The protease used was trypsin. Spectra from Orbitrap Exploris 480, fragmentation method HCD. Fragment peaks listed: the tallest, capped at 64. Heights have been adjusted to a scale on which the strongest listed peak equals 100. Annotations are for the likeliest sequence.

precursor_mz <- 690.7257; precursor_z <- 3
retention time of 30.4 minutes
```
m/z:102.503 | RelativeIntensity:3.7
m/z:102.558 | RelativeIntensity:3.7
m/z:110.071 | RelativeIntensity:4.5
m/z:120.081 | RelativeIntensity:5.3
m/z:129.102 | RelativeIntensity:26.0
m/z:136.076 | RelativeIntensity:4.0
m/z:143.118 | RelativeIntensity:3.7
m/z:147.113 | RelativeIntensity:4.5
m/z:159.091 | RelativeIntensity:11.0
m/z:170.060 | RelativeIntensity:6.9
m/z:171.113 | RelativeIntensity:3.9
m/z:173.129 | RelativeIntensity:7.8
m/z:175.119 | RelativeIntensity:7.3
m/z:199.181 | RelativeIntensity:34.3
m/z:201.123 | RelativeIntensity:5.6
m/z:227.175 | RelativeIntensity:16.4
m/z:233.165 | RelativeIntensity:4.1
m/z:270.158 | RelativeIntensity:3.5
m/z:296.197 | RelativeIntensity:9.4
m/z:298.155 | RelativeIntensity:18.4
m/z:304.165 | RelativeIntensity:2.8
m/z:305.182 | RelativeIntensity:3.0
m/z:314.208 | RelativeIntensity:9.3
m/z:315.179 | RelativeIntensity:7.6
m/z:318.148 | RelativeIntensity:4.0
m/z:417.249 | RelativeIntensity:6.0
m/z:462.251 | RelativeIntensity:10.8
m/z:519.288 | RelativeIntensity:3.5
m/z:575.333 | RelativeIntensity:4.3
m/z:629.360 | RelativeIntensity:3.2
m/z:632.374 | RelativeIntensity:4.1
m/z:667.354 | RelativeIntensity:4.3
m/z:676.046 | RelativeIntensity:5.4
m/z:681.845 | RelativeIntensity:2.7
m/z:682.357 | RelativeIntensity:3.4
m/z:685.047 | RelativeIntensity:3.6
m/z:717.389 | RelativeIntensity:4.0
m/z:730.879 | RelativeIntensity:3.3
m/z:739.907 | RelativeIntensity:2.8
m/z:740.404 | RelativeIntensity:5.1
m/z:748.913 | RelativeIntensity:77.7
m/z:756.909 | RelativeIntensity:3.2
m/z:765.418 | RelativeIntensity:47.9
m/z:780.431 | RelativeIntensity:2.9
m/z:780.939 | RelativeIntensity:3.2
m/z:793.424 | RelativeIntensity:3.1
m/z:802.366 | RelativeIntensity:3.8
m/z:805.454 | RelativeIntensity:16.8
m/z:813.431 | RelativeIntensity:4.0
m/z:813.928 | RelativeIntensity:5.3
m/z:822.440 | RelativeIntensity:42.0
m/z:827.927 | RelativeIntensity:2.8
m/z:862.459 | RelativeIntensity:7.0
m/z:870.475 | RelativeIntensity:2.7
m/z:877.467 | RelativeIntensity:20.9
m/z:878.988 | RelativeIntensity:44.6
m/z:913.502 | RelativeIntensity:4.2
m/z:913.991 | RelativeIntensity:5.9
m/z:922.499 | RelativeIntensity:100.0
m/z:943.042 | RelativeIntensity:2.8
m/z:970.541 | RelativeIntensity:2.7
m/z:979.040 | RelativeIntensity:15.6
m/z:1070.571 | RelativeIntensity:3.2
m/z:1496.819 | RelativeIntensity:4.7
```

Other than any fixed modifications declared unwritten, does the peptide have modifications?
No modifications to list.

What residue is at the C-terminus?
R, that is, arginine.

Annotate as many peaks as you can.
175.119: y1
304.165: y2
519.288: y4
632.374: y5
862.459: y7
667.354: y11++
765.418: y13++
822.440: y14++
878.988: y15++
922.499: y16++
979.040: y17++
227.175: b2
314.208: b3
756.909: y13-NH3++
813.431: y14-H2O++
813.928: y14-NH3++
870.475: y15-NH3++
913.991: y16-NH3++
296.197: b3-H2O
199.181: a2
685.047: parent-NH3+++
173.129: int LS-CO
201.123: int LS

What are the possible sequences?
LLSINPVSREVTELSKER [very strong]